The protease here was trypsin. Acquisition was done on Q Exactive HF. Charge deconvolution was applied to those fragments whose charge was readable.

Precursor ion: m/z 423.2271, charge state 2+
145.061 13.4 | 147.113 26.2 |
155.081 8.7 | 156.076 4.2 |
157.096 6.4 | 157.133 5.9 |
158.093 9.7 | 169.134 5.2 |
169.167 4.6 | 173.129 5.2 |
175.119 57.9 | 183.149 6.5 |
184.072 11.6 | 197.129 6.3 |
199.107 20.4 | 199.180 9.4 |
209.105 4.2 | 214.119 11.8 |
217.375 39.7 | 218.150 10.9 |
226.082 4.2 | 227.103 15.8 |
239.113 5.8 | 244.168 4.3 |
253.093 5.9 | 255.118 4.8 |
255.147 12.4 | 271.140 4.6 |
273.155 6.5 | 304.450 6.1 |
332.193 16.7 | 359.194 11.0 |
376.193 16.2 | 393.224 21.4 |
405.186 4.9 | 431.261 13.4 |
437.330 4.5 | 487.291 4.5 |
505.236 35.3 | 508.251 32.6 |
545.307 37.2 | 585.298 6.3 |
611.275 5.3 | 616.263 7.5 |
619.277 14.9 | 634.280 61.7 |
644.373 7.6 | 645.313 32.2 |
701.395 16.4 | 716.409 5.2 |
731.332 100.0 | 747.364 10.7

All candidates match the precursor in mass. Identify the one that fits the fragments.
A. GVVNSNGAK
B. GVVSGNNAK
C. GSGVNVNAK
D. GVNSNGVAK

GSGVNVNAK, listed as C. Matched fragment ions of the b and y series: 3 for A, 4 for B, 9 for C and 4 for D.

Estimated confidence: very high, 99%
Ion assignments: 147.113 [y1] | 218.150 [y2] | 332.193 [y3] | 431.261 [y4] | 545.307 [y5] | 273.155 [y5(2+)] | 644.373 [y6] | 701.395 [y7] | 145.061 [b2] | 184.072 [b3-H2O] | 611.275 [b7-NH3] | 271.140 [int(GVN)]